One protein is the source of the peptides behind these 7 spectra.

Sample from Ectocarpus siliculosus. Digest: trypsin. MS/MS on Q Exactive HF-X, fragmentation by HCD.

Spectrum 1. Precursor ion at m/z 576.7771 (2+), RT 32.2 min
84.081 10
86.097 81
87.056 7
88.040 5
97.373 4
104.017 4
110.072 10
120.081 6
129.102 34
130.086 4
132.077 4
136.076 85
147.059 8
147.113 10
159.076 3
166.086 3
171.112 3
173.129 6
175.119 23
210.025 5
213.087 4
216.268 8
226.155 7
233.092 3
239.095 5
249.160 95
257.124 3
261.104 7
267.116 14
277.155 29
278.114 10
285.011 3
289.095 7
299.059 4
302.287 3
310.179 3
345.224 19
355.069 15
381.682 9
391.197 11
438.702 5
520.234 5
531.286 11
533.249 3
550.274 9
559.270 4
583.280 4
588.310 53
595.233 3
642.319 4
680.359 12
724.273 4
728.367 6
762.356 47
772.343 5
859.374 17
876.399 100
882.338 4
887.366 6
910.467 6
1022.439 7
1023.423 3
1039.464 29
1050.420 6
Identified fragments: 175.12 = y1 | 345.22 = y3 | 531.29 = y5 | 588.31 = y6 | 762.36 = y7 | 381.68 = y7++ | 876.40 = y8 | 438.70 = y8++ | 1039.46 = y9 | 520.23 = y9++ | 277.16 = b2 | 391.20 = b3 | 859.37 = y8-NH3 | 1022.44 = y9-NH3 | 249.16 = a2 | 171.11 = int(GI) | 261.10 = int(NC(+71.04)-CO) | 278.11 = int(YN) | 289.10 = int(NC(+71.04)) | 86.10 = immonium L/I | 87.06 = immonium N | 136.08 = immonium Y
Proposed peptide: IYNC(+71.04)GGEGIR
Chance of being right: 90%

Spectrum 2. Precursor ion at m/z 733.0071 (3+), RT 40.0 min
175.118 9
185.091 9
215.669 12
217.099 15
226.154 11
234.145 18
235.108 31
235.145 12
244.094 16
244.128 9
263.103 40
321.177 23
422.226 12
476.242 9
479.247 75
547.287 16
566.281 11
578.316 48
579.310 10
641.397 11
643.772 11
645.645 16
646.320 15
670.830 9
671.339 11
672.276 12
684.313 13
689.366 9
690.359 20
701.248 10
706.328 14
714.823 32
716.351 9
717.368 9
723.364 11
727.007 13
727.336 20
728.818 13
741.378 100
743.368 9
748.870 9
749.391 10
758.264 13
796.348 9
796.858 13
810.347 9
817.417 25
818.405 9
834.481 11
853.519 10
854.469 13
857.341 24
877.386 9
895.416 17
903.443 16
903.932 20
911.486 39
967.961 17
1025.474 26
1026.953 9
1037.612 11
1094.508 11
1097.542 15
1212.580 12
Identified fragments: 234.15 = y2 | 321.18 = y3 | 422.23 = y4 | 479.25 = y5 | 578.32 = y6 | 741.38 = y7 | 854.47 = y8 | 911.49 = y9 | 1097.54 = y11 | 1212.58 = y12 | 670.83 = y13++ | 748.87 = y15++ | 817.42 = y16++ | 903.44 = y18++ | 967.96 = y19++ | 645.65 = y19+++ | 1025.47 = y20++ | 263.10 = b2 | 701.25 = b6 | 758.26 = b7 | 857.34 = b8 | 643.77 = b12++ | 672.28 = b13++ | 728.82 = b14++ | 810.35 = b15++ | 723.36 = y7-H2O | 235.11 = a2 | 727.01 = prec-H2O+++ | 727.34 = prec-NH3+++ | 244.09 = int(GEG) | 244.13 = int(KN(+0.98))
Proposed peptide: FDEGDHGVKN(+0.98)GEGIYVGTSSK
Chance of being right: 99%

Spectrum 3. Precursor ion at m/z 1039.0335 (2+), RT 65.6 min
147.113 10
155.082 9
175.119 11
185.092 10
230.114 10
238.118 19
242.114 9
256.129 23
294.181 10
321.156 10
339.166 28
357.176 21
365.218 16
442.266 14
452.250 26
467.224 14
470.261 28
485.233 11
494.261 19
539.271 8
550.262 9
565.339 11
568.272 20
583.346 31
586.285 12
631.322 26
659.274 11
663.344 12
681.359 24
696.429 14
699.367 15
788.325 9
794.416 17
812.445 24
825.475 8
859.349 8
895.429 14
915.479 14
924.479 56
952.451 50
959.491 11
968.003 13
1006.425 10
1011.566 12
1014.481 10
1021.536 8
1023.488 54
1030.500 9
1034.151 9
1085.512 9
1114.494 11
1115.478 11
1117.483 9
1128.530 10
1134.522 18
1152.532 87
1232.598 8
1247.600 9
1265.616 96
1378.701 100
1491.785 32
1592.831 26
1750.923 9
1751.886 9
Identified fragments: 147.11 = y1 | 294.18 = y2 | 365.22 = y3 | 494.26 = y4 | 631.32 = y5 | 895.43 = y7 | 952.45 = y8 | 1023.49 = y9 | 1152.53 = y10 | 1265.62 = y11 | 1378.70 = y12 | 1491.79 = y13 | 1592.83 = y14 | 924.48 = y17++ | 968.00 = y18++ | 230.11 = b3 | 485.23 = b6 | 586.29 = b7 | 699.37 = b8 | 812.45 = b9 | 1134.52 = y10-H2O | 1247.60 = y11-H2O | 915.48 = y17-H2O++ | 959.49 = y18-NH3++ | 467.22 = b6-H2O | 568.27 = b7-H2O | 681.36 = b8-H2O | 155.08 = int(PG) | 185.09 = int(SP) | 238.12 = int(ASP-H2O) | 242.11 = int(SPG) | 256.13 = int(ASP) | 357.18 = int(PGTT) | 470.26 = int(PGTTI) | 583.35 = int(PGTTIL)
Proposed peptide: AASPGTTILIEAGTYHEAFK
Chance of being right: 99%

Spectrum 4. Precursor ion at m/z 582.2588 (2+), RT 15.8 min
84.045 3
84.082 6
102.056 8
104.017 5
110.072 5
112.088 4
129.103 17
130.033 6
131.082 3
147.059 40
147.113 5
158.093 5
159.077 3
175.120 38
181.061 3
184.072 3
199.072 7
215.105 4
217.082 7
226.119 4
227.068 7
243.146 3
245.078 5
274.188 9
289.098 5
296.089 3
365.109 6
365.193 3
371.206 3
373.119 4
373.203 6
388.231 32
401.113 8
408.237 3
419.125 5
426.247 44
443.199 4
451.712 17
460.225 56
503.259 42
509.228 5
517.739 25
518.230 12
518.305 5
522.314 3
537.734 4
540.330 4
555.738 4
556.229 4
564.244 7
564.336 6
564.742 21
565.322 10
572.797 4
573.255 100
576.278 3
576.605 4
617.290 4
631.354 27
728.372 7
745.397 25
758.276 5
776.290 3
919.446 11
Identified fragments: 175.12 = y1 | 274.19 = y2 | 388.23 = y3 | 503.26 = y4 | 631.35 = y5 | 745.40 = y6 | 373.20 = y6++ | 919.45 = y7 | 460.23 = y7++ | 517.74 = y8++ | 245.08 = b2 | 419.13 = b3 | 776.29 = b6 | 158.09 = y1-NH3 | 371.21 = y3-NH3 | 728.37 = y6-NH3 | 451.71 = y7-NH3++ | 509.23 = y8-NH3++ | 227.07 = b2-H2O | 401.11 = b3-H2O | 758.28 = b6-H2O | 102.06 = a1 | 217.08 = a2 | 573.26 = prec-H2O++ | 243.15 = int(NK) | 289.10 = int(C(+71.04)N) | 84.05 = immonium E-H2O | 84.08 = immonium K-NH3 | 112.09 = immonium R-NH3
Proposed peptide: EDC(+71.04)NKDNVR
Chance of being right: 90%

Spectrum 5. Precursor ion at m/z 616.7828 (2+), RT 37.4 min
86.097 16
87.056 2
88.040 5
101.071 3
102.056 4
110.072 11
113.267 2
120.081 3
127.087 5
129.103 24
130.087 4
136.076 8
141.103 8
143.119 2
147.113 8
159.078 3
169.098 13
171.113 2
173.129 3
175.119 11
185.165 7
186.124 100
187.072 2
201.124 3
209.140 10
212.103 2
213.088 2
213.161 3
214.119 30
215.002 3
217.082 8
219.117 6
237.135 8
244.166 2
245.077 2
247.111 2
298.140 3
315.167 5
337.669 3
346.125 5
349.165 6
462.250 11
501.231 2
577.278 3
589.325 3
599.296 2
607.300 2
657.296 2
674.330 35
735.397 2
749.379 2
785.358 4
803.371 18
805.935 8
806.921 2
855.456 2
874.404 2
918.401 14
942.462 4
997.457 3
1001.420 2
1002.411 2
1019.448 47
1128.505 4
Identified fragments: 175.12 = y1 | 349.17 = y2 | 462.25 = y3 | 577.28 = y4 | 674.33 = y5 | 337.67 = y5++ | 803.37 = y6 | 918.40 = y7 | 1019.45 = y8 | 214.12 = b2 | 315.17 = b3 | 785.36 = y6-H2O | 298.14 = b3-NH3 | 87.06 = a1 | 186.12 = a2 | 173.13 = int(VT-CO) | 201.12 = int(VT) | 213.09 = int(PD) | 217.08 = int(TD) | 245.08 = int(DE) | 346.13 = int(TDE) | 86.10 = immonium L/I | 88.04 = immonium D | 102.06 = immonium E
Proposed peptide: NVTDEPDIC(+71.04)R
Chance of being right: 90%

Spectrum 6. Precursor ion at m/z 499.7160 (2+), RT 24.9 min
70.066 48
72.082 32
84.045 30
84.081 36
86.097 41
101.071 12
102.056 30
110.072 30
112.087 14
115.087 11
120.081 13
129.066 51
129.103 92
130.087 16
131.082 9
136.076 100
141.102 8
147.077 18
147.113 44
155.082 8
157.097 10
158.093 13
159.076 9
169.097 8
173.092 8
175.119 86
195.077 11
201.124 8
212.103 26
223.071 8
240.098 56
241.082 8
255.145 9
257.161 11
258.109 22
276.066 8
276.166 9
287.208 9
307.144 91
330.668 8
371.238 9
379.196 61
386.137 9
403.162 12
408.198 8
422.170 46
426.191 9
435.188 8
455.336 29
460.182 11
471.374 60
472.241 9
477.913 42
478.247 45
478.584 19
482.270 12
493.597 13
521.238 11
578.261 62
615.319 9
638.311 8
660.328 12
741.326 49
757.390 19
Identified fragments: 147.11 = y1 | 307.14 = y2 | 422.17 = y3 | 521.24 = y4 | 578.26 = y5 | 741.33 = y6 | 258.11 = b2 | 129.10 = y1-H2O | 130.09 = y1-NH3 | 240.10 = b2-H2O | 241.08 = b2-NH3 | 403.16 = b3-H2O | 460.18 = b4-H2O | 102.06 = a1 | 435.19 = int(YGVN(+0.98)) | 72.08 = immonium V | 84.05 = immonium E-H2O | 84.08 = immonium K-NH3 | 101.07 = immonium Q | 136.08 = immonium Y
Proposed peptide: EQYGVN(+0.98)C(+57.02)K
Chance of being right: 99%

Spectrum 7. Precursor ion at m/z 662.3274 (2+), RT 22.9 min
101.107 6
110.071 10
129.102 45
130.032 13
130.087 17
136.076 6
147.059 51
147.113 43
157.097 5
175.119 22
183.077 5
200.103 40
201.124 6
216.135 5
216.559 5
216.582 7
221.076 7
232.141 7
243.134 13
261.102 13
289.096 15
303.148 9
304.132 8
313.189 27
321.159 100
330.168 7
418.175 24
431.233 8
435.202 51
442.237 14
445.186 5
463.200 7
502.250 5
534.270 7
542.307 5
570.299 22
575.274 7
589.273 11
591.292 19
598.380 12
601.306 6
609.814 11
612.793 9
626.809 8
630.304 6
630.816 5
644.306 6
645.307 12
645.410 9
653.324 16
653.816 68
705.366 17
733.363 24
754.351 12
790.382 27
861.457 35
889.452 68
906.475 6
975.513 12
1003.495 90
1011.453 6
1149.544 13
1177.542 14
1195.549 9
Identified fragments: 147.11 = y1 | 321.16 = y2 | 435.20 = y3 | 534.27 = y4 | 591.29 = y5 | 754.35 = y6 | 1011.45 = y8 | 612.79 = y10++ | 157.10 = b2 | 442.24 = b4 | 570.30 = b5 | 733.36 = b6 | 790.38 = b7 | 889.45 = b8 | 1003.50 = b9 | 502.25 = b9++ | 1177.54 = b10 | 589.27 = b10++ | 130.09 = y1-NH3 | 303.15 = y2-H2O | 304.13 = y2-NH3 | 418.18 = y3-NH3 | 1149.54 = y9-H2O | 575.27 = y9-H2O++ | 129.10 = a2 | 542.31 = a5 | 705.37 = a6 | 861.46 = a8 | 653.32 = prec-H2O++ | 653.82 = prec-NH3++ | 261.10 = int(NC(+71.04)-CO) | 289.10 = int(NC(+71.04)) | 445.19 = int(GVNC(+71.04)) | 101.11 = immonium K | 136.08 = immonium Y
Proposed peptide: VGREQYGVNC(+71.04)K
Chance of being right: 90%

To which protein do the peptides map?
NosD copper-binding protein (Esi_0395_0016, D7G073).

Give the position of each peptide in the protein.
AASPGTTILIEAGTYHEAFK (106-125), EDCNKDNVR (137-145), IYNCGGEGIR (186-195), FDEGDHGVKNGEGIYVGTSSK (220-240), NVTDEPDICR (245-254), VGREQYGVNCK (327-337), EQYGVNCK (330-337).

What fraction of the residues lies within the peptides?
81/460 residues (18%).